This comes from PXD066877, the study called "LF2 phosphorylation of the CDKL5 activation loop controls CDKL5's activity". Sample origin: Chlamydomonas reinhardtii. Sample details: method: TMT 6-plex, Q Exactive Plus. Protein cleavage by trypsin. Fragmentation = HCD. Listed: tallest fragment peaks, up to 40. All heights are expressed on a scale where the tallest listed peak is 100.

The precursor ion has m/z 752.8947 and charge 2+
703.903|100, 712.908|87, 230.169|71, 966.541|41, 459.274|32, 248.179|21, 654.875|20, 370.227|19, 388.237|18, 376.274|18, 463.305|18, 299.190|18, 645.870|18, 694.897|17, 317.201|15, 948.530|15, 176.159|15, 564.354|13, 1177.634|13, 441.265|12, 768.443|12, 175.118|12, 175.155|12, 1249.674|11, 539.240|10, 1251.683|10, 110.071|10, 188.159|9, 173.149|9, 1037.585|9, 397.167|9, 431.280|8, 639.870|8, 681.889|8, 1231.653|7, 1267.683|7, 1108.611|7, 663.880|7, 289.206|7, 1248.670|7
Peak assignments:
tag ion 230.169
b2-H3PO4 370.227
y1 376.274
b1 397.167
b3-H3PO4 441.265
y2 463.305
b3 539.240
y3 564.354
precursor-H3PO4 2+ 703.903
y5 768.443
y7-H2O 948.530
y7 966.541
y8 1037.585
y9 1108.611
Hits: {"[TMT6plex]-S[Phospho]AAPTGFTSK[TMT6plex]": 0.99}
PTMs: a TMT 6/10/11-plex tag on the N-terminus, phosphorylation on S1 and a TMT 6/10/11-plex tag on K10
Calculated monoisotopic mass: 1503.7740 Da
Bond coverage: 7 of 9
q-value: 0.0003
Protein: Uncharacterized protein (CHLRE_15g637050v5, A8JEB9)
Protein positions: 75-84
Species: Chlamydomonas reinhardtii